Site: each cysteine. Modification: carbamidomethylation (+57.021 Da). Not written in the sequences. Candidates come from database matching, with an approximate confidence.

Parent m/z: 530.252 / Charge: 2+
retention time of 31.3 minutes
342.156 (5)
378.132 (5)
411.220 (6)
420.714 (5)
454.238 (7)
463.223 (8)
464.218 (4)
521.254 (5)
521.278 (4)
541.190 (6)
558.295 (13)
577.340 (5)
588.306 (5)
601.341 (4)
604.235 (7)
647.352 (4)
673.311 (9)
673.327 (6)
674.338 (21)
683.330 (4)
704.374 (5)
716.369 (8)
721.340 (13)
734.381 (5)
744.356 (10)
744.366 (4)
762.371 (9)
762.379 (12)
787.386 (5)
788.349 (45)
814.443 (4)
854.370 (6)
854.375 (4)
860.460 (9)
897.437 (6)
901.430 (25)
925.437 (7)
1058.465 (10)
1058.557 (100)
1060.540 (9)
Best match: GTIDDFYTK
Reliability: 99%
Modifications: none | Chemical formula: C48H70N10O17 | Theoretical neutral mass: 1058.4920 Da | Intensity explained: 26% | Backbone bonds with an ion: 5 of 8 | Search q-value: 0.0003 | Protein match: Uncharacterized protein (D1631_02955, A0A3M7LFL7) | Location: 122-130 | Taxon: Chryseobacterium nematophagum | Order taken from the database: G1-T2, Y7-K9
What each peak is:
788.349 → y6
901.430 → y7
558.295 → y4
673.311 → y5
411.220 → y3
541.190 → int DDFY
378.132 → int DDF
521.254 → prec-H2O(2+)

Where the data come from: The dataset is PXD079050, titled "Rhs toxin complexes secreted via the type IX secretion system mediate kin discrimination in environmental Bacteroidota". The material is from Chryseobacterium nematophagum. Sample details: material: culture supernatant (secreted proteins); time: overnight culture; extract: TCA precipitation. Proteins were subjected to digestion with trypsin. Acquired on timsTOF HT.